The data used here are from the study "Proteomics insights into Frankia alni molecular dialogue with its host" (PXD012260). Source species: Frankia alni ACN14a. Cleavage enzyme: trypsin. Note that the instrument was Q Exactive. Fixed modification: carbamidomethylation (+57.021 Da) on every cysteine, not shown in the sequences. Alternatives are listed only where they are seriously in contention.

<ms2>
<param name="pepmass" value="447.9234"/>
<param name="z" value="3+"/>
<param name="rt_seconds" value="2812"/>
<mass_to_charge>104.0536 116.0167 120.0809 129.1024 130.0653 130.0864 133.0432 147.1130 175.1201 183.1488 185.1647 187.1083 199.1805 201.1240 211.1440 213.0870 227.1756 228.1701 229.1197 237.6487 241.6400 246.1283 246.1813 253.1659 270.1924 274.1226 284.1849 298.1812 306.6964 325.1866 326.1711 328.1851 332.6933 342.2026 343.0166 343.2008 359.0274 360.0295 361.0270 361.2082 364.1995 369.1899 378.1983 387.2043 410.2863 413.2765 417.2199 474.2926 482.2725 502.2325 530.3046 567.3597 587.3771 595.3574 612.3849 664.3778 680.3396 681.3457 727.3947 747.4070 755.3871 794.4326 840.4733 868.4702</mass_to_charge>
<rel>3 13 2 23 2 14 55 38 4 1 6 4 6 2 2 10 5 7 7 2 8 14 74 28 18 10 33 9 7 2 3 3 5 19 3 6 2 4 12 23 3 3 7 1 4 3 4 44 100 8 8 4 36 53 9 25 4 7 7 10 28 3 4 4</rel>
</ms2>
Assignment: LRPDLCILDVK
Conf.: 0.99
Calculated monoisotopic mass: 1340.7486 Da
Mass error: -0.2 ppm
Intensity explained: 80%
Cleavages seen: 8 of 10
Source protein: Transcriptional regulatory protein PdtaR (FRAAL4619, Q0RGX5)
Precursor neutral mass: 1340.748 Da
Identified fragments: y1-H2O = 129.1024, y1-NH3 = 130.0864, Imm-C(cam) = 133.0432, y1 = 147.1130, b3-H2O^2+ = 175.1201, internal IL-CO = 199.1805, internal DL-CO = 201.1240, internal PD = 213.0870, internal IL = 227.1756, y2-H2O = 228.1701, internal DL = 229.1197, y4^2+ = 237.6487, b4^2+ = 241.6400, internal LC-CO = 246.1283, y2 = 246.1813, b2-NH3 = 253.1659, b2 = 270.1924, internal LC = 274.1226, b5^2+ = 298.1812, internal PDL = 326.1711, internal LDV = 328.1851, internal ILD = 342.2026, y3-H2O = 343.2008, y3 = 361.2082, b6-H2O^2+ = 369.1899, b6^2+ = 378.1983, internal LCI = 387.2043, y4 = 474.2926, b4 = 482.2725, internal DLCI = 502.2325, a5 = 567.3597, y5 = 587.3771, b5 = 595.3574, a6 = 727.3947, y6 = 747.4070, b6 = 755.3871, a7 = 840.4733, b7 = 868.4702